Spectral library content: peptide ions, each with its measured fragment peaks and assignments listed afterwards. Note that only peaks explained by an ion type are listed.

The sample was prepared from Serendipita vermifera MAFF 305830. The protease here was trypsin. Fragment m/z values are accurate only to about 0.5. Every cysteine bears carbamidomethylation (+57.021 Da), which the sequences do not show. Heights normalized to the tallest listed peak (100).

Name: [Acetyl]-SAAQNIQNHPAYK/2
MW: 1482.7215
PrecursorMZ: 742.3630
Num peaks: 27
272.2 7 b3
310.2 11 y2
478.4 100 y4
479.4 16 y4 isotope
514.3 12 b5
515.4 6 b5 isotope
542.9 6 y9++
607.0 6 y10++
610.2 10 b6-NH3
615.5 9 y5
627.2 21 b6
628.4 7 b6 isotope
677.9 20 y12++
729.4 17 y6
730.4 7 y6 isotope
733.3 24 precursor-H2O++
734.2 69 precursor-NH3++
857.4 14 y7
858.5 8 y7 isotope
970.5 14 y8
989.5 12 b9-NH3
990.6 7 b9-NH3 isotope
1006.4 38 b9
1007.5 25 b9 isotope
1067.6 8 y9-NH3
1084.4 31 y9
1174.5 20 b11
Certainty: 0.99

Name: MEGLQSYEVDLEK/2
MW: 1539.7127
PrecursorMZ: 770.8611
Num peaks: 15
318.2 44 b3
403.4 34 a4
431.5 15 b4
504.4 36 y4
541.3 33 b5-H2O
603.5 14 y5
732.5 22 y6
761.8 68 precursor-H2O++
982.2 95 y8
983.2 41 y8 isotope
1110.8 47 y9
1223.9 34 y10
1237.6 11 a11
1280.7 100 y11
1281.8 45 y11 isotope
Certainty: 0.99

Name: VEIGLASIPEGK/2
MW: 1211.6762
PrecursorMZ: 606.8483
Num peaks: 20
229.3 20 b2
342.3 8 b3
371.3 7 a4
430.2 57 y4
483.9 6 y10-H2O++
493.1 12 y10++
512.4 14 b5
543.6 17 y5
583.7 47 b6
597.9 100 precursor-H2O++
630.5 52 y6
631.6 6 y6 isotope
701.4 55 y7
702.6 28 y7 isotope
765.5 40 b8-H2O
766.5 7 b8-H2O isotope
783.6 38 b8
871.5 29 y9
872.4 12 y9 isotope
984.7 14 y10
Certainty: 0.99

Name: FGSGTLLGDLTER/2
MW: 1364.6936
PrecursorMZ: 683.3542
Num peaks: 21
405.3 11 y3
432.4 7 b5-H2O
450.3 5 b5
500.2 13 y4-H2O or y9-H2O++
518.4 44 y4
545.4 40 b6-H2O
546.4 9 b6-H2O isotope
572.6 41 y11-H2O++
633.4 14 y5
634.5 4 y5 isotope
658.3 80 b7-H2O
659.4 20 b7-H2O isotope
674.6 100 precursor-H2O++
690.4 21 y6
691.4 11 y6 isotope
803.5 76 y7
804.4 31 y7 isotope
830.5 5 b9-H2O
916.7 41 y8
917.6 6 y8 isotope
1074.8 6 y10
Certainty: 0.99

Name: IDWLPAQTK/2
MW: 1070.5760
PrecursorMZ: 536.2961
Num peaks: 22
159.2 5 immonium W
201.2 3 a2
229.1 18 b2
248.3 4 y2
358.2 3 y3-H2O
376.4 2 y3
415.2 62 b3
416.3 4 b3 isotope
422.3 43 y7++
447.3 3 y4
479.9 3 y8++
510.2 19 b4-H2O
527.4 70 precursor-H2O++
544.3 77 y5
625.4 2 b5
657.4 50 y6
658.3 3 y6 isotope
806.5 3 b7-H2O
824.5 6 b7
843.5 100 y7
844.4 3 y7 isotope
925.6 4 b8
Certainty: 0.99

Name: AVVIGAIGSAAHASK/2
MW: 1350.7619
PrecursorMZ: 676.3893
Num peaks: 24
270.5 7 b3
305.2 7 y3
440.2 9 b5
442.2 14 y4
485.5 7 y11++
511.2 33 b6
513.4 9 y5
542.2 42 y12++
567.4 11 y6-NH3
591.6 34 y13++
624.3 27 b7
667.7 52 precursor-H2O++
728.4 100 y8
821.5 7 b10-H2O
823.5 9 y9-H2O
841.5 22 y9
842.6 8 y9 isotope
892.6 7 b11-H2O
912.7 11 y10
951.5 7 y11-H2O
969.6 57 y11
970.6 17 y11 isotope
1082.8 9 y12
1118.8 22 b13
Certainty: 0.99